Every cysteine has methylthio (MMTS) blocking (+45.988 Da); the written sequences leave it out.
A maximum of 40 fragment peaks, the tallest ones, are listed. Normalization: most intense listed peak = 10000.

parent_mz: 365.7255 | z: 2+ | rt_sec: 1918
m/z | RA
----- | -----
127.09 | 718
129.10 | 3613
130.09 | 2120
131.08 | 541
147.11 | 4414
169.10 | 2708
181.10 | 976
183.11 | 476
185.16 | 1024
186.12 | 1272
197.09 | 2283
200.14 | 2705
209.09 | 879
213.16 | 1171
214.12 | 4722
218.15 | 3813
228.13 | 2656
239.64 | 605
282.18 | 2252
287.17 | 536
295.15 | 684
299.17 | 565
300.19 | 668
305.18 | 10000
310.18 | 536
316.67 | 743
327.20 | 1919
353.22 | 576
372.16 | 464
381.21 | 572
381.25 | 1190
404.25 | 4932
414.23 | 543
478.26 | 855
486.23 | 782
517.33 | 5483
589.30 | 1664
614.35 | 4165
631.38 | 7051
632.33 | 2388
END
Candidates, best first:
1) VNLVSAK	0.99
PTMs: none
Monoisotopic mass: 729.4385 Da
Precursor error: -2.8 ppm
Source protein: PsbP C-terminal domain-containing protein (AXG93_698s1060, A0A176VFK9)
Position in protein: 168-174
Protein's organism: Marchantia polymorpha
Neutral mass: 729.436 Da
Fragment ions:
* 305.18 = y3
* 631.38 = y6
* 517.33 = y5
* 404.25 = y4
* 214.12 = b2
* 147.11 = y1
* 614.35 = y6-17
* 218.15 = y2
* 129.10 = y1-18
* 200.14 = y2-18
* 228.13 = int NL
* 197.09 = b2-17
* 282.18 = int LVS-18
* 130.09 = y1-17
* 327.20 = b3
* 186.12 = a2
* 213.16 = int LV
* 185.16 = int LV-28
* 300.19 = int LVS
* 414.23 = int NLVS
* 287.17 = y3-18
* 310.18 = b3-17

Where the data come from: In terms of species, the sample is from Marchantia polymorpha. enzyme=trypsin. MS/MS on Orbitrap Exploris 480, fragmentation by HCD.